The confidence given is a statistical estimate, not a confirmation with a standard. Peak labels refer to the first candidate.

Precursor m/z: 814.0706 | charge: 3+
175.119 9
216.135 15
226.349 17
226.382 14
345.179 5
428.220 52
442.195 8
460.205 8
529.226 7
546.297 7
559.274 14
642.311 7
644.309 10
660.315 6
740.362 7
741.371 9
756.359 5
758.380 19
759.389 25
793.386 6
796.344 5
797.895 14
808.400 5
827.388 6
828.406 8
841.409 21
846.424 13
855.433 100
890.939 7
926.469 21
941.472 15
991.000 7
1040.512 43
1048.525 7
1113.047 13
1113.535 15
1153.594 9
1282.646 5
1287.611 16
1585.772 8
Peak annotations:
y1	175.119
y4	546.297
y6	758.380
y7	855.433
y7++	428.220
y8	926.469
y9	1040.512
y10	1153.594
y11	1282.646
y14++	797.895
y15++	841.409
y16++	890.939
y17++	941.472
y18++	991.000
y19++	1048.525
y20++	1113.047
b2	216.135
b3	345.179
b4	460.205
b5	559.274
b6	660.315
b7	759.389
b8	846.424
b12	1287.611
b12++	644.309
b15	1585.772
b15++	793.386
y6-H2O	740.362
b4-H2O	442.195
b6-H2O	642.311
b7-H2O	741.371
b8-H2O	828.406
precursor-NH3+++	808.400
Rank 1: SKEDVTVSPSQEINAPPDENKR
Conf.: 99%
Formula: C101H166N30O40 | Monoisotopic mass: 2439.1878 Da | Mass error: +0.9 ppm | Bond coverage: 15 of 21 | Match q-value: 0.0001 | Stretches of unproven order: S1-K2, P9-Q11, P17-D18, E19-K21

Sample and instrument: Sample source (organism): Homo sapiens. Conditions of this sample: strain: MCF7; material: cells; extract: pan-14-3-3 immunoprecipitation. The digest was prepared with trypsin. Which instrument and fragmentation? Orbitrap Exploris 480 and HCD.